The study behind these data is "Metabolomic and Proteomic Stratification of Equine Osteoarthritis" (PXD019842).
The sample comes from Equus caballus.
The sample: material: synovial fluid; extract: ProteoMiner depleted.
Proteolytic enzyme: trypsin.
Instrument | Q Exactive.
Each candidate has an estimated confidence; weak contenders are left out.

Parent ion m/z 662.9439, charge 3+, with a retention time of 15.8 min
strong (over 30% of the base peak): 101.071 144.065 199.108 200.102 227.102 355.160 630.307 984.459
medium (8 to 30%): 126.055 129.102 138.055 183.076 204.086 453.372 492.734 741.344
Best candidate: AQDEDGDGQSPEQPEQEK (tentative, 60%); or none of these (tentative, 40%)
Observed mass: 1985.810 Da
Labelled peaks:
  630.307 y5+
  227.102 int PE
  355.160 int PEQ
  984.459 y8+
  199.108 int PE-CO
  101.071 immonium Q
  200.102 b2+
  183.076 b2-NH3+
  741.344 y6-NH3+
  492.734 y8++
  129.102 y1-H2O+